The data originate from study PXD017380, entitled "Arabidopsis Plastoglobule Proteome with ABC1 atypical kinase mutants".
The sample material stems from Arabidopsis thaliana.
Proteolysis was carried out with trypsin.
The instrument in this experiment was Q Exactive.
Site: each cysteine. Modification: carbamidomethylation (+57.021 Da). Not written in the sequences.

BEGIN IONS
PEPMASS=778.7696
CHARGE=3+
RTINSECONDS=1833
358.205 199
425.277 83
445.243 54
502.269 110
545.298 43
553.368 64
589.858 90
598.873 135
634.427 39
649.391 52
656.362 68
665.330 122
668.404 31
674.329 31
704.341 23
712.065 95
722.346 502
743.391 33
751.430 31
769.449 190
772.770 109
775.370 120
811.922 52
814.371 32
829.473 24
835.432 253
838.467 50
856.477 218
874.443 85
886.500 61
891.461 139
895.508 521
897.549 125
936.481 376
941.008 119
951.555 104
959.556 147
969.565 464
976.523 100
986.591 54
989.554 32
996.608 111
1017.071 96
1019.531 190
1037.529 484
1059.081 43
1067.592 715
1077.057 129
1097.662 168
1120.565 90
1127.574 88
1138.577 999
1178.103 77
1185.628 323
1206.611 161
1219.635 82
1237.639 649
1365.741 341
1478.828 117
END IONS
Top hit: TVTDKPTLIKVTTTIGYGSPNK
Match confidence: confident, 99%
Other possibilities: none
PTMs: none
Formula: C104H176N26O34
Error: +1.2 ppm
Explained intensity: 77%
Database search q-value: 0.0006
Measured neutral mass: 2333.287 Da
Order taken from the database: T1-V2, P6-T7, P20-K22
Ion assignments: 358.205 (y3+ +PNK) | 445.243 (y4+ +S) | 502.269 (y5+ +G) | 665.330 (y6+ +Y) | 722.346 (y7+ +G) | 835.432 (y8+ +I) | 936.481 (y9+ +T) | 1037.529 (y10+ +T) | 1138.577 (y11+ +T) | 1237.639 (y12+ +V) | 1365.741 (y13+ +K) | 1478.828 (y14+ +I) | 895.508 (y17++ +PTL) | 959.556 (y18++ +K) | 1017.071 (y19++ +D) | 1067.592 (y20++ +T) | 712.065 (y20+++) | 545.298 (b5+) | 743.391 (b7+ +PT) | 856.477 (b8+ +L) | 969.565 (b9+ +I) | 1097.662 (b10+ +K) | 598.873 (b11++ +V) | 649.391 (b12++ +T) | 704.341 (y7-H2O+) | 1120.565 (y11-H2O+) | 1219.635 (y12-H2O+) | 886.500 (y17-H2O++) | 1059.081 (y20-NH3++) | 838.467 (b8-H2O+) | 951.555 (b9-H2O+) | 589.858 (b11-H2O++) | 772.770 (precursor-H2O+++) | 425.277 (int PTLI) | 553.368 (int PTLIK)